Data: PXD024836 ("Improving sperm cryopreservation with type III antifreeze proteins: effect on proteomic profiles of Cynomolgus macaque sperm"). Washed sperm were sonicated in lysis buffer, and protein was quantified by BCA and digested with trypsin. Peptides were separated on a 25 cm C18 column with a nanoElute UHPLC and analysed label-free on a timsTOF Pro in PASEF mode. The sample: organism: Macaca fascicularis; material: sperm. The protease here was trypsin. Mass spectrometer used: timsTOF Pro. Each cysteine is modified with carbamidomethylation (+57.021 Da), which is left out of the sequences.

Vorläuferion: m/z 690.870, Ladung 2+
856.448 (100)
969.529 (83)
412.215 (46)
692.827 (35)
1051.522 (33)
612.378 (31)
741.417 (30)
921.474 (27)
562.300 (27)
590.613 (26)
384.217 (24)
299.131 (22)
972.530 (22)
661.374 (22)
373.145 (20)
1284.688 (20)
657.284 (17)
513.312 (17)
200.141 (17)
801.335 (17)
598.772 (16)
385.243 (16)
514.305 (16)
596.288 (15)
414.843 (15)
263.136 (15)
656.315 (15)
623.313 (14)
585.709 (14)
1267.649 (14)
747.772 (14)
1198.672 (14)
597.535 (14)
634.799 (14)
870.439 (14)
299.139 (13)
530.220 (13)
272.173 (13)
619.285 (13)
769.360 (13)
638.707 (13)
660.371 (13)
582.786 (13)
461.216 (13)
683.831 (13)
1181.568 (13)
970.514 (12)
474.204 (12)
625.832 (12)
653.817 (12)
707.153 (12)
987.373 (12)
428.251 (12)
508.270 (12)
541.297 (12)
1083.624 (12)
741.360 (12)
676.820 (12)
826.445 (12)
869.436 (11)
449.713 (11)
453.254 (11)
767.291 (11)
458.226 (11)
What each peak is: [(272.173, "y2+ +PR"), (513.312, "y4+ +QL"), (612.378, "y5+ +V"), (741.417, "y6+ +E"), (856.448, "y7+ +D"), (969.529, "y8+ +L"), (299.131, "b3+ +PSN"), (412.215, "b4+ +L"), (769.360, "b7+ +LDE"), (508.270, "b5-NH3+"), (428.251, "int SNLL")]
Likeliest peptide: PSNLLDEVQLPR
How sure: firm
Could also be: n/a
PTMs: none
Elemental formula: C60H101N17O20
Bonds covered: 7 of 11
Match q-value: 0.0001
Neutral mass: 1379.725 Da
Termini: one end was not made by the enzyme
Residues the ladder does not order: P1-N3, Q9-L10, P11-R12